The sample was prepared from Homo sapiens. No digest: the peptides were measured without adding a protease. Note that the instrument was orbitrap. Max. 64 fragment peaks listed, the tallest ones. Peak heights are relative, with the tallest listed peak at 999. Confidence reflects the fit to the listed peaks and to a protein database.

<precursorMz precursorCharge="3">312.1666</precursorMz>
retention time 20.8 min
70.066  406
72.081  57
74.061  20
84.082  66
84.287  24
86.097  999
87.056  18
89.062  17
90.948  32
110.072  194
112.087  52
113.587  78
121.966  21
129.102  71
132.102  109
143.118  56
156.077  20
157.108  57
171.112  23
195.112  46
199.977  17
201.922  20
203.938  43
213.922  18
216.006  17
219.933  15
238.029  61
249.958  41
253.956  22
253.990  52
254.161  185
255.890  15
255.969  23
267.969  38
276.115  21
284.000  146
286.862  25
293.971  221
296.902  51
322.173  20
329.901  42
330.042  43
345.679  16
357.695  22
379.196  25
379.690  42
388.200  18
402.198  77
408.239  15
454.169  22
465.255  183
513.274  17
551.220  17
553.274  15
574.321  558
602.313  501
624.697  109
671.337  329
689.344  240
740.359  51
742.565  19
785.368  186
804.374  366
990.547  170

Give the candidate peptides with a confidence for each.
RPPGGHSNL (confidence 0.99)

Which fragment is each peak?
imm(P): 70.066
imm(L/I): 86.097
imm(N): 87.056
imm(H): 110.072
imm(R-NH3): 112.087
y1: 132.102
int. PP: 195.112
b2: 254.161
b8^2: 402.198
b4: 408.239
b5: 465.255
a6: 574.321
b6: 602.313
b7-H2O: 671.337
b7: 689.344
b8-H2O: 785.368

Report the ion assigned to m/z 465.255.
You are looking at b5 at m/z 465.255, which corresponds to the first 5 residues (RPPGG), charge 1+.

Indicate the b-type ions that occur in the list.
b2, b4, b5, b6, b7 and b8.

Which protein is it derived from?
Scm-like with four MBT domains protein 1 (SFMBT1, Q9UHJ3), residues 649 to 657.